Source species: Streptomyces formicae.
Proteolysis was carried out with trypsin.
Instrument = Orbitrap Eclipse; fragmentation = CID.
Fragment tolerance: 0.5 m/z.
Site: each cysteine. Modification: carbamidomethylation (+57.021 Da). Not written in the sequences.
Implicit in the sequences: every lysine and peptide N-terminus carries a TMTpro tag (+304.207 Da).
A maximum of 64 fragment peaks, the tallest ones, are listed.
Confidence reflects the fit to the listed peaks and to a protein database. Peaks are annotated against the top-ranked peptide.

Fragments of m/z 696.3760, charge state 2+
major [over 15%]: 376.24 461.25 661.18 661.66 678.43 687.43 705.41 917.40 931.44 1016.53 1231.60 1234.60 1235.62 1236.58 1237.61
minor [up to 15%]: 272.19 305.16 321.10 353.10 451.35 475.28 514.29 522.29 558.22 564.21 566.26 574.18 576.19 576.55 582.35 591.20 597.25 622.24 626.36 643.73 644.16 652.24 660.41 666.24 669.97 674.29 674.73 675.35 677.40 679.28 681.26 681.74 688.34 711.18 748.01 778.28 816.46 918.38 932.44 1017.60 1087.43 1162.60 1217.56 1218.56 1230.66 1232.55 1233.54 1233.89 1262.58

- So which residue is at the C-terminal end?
  R, arginine.

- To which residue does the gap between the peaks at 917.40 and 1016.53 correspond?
  The two peaks differ by 99.13; this matches valine (V), residue mass 99.07.

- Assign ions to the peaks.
  461.25,y(5)
816.46,y(8) +EPE
917.40,y(9) +T
1016.53,y(10) +V
376.24,b(1) +A
475.28,b(2) +V
705.41,b(4) +TE
931.44,b(6) +PE
1217.56,b(10)
677.40,a(4)
918.38,y(9)+i
932.44,b(6)+i
1017.60,y(10)+i
1218.56,b(10)+i

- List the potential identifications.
  AVTEPEGSAAR, 99%